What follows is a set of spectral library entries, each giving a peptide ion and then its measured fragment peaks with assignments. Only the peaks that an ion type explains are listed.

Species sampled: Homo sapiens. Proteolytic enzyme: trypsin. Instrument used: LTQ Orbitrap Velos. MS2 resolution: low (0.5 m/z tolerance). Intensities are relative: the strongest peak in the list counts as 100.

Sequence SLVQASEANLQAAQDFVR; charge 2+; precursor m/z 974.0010
499.18	9	b5
536.20	53	y4
537.12	12	y4 13C
664.25	50	y5
665.22	18	y5 13C
697.26	13	b7-H2O
715.23	10	b7
735.31	81	y6
736.26	26	y6 13C
768.30	10	b8-H2O
786.28	21	b8
806.33	100	y7
807.24	36	y7 13C
815.48	11	y15-H2O^2
824.31	25	y15^2
873.81	11	y16^2
900.31	16	b9
901.40	9	b9 13C
917.32	11	y8-NH3
934.36	74	y8
935.38	38	y8 13C
995.38	12	b10-H2O
996.35	22	b10-NH3
1013.44	57	b10
1014.43	25	b10 13C
1047.47	29	y9
1048.46	16	y9 13C
1123.54	9	b11-H2O
1124.51	18	b11-NH3
1125.46	14	b11-NH3 13C
1141.44	37	b11
1142.48	24	b11 13C
1161.51	45	y10
1162.48	26	y10 13C
1195.54	14	b12-NH3
1196.37	9	b12-NH3 13C
1212.56	43	b12
1213.51	18	b12 13C
1232.57	38	y11
1233.56	26	y11 13C
1266.56	13	b13-NH3
1267.52	10	b13-NH3 13C
1283.56	28	b13
1284.56	19	b13 13C
1361.63	13	y12
1362.64	13	y12 13C
1394.63	10	b14-NH3
1411.64	31	b14
1412.64	18	b14 13C
1448.63	22	y13
1449.59	21	y13 13C
1519.65	9	y14
1526.61	10	b15
1755.83	12	b17-NH3
1772.78	25	b17
1773.80	18	b17 13C
Match confidence: very high, 99%